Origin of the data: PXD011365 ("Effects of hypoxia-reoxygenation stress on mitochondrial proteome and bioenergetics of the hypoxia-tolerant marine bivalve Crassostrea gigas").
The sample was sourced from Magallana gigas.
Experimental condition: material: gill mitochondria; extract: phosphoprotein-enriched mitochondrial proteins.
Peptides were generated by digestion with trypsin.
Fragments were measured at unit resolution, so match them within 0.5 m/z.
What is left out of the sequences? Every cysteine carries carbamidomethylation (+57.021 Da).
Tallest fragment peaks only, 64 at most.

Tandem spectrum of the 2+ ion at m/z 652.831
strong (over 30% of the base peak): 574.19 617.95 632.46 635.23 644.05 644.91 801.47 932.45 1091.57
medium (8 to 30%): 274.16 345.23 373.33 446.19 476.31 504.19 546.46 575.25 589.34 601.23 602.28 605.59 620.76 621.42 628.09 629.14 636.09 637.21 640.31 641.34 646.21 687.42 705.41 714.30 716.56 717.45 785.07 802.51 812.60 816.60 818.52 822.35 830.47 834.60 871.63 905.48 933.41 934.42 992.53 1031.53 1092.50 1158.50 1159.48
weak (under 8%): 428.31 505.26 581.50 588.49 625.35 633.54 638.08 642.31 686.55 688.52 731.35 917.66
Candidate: TGDVMNLQEAVK (high, 99%)
Mods: none | Elemental formula: C54H93N15O20S | Share of listed intensity explained: 41% | Bond coverage: 7 of 11 | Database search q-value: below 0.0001 | Observed mass: 1303.647 Da | Order taken from the database: T1-D3, E9-V11
Assigned peaks: 644.05 prec-H2O^2, 801.47 y7, 932.45 y8, 574.19 y5, 933.41 y8 M+1, 1158.50 b11, 802.51 y7 M+1, 274.16 b3, 446.19 y4, 687.42 y6, 504.19 b5, 345.23 a4, 1159.48 b11 M+1, 714.30 b7-NH3, 575.25 y5 M+1, 1031.53 y9, 601.23 b6-NH3, 688.52 y6 M+1, 731.35 b7, 428.31 y4-H2O